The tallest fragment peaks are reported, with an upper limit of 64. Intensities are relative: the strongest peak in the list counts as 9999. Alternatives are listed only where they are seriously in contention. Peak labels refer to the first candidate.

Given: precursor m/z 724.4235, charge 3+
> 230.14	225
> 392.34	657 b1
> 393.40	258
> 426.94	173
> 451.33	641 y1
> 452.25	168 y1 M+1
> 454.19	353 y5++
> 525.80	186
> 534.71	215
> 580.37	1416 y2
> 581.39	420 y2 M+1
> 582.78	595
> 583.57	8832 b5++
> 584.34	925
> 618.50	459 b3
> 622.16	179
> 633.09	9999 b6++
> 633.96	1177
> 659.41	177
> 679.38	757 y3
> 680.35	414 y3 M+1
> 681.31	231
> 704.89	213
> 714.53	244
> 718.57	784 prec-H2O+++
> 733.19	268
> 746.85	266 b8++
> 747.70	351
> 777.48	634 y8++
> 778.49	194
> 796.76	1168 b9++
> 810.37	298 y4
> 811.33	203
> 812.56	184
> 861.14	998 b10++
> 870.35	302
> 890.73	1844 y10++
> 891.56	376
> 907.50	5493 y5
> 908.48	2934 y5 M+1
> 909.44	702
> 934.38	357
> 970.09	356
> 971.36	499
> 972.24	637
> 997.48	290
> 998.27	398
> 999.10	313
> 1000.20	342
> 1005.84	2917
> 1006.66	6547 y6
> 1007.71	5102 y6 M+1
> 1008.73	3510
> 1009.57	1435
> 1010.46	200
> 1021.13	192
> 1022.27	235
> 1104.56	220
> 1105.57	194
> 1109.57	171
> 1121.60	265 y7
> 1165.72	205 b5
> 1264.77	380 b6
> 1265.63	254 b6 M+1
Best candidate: [TMTpro]-SPEK[TMTpro]DVPMVEK[TMTpro] - 99%
Mods: a TMTpro tag on the N-terminus, a TMTpro tag on K4 and a TMTpro tag on K11
Formula: C78[13C]21H166N16[15N]6O28S
Calculated monoisotopic mass: 2170.2489 Da
Share of listed intensity explained: 72%
From protein: AP-3 complex subunit delta-1 (AP3D1, O14617)
Protein positions: 829-839
Precursor neutral mass: 2170.249 Da
Order taken from the database: P2-E3

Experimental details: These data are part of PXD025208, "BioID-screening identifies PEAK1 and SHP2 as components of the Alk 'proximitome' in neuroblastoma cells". Biological source: Homo sapiens. Protein digestion was performed with trypsin. Instrument: Orbitrap Fusion Lumos; fragmentation: CID. Fragments were measured at unit resolution, so match them within 0.5 m/z.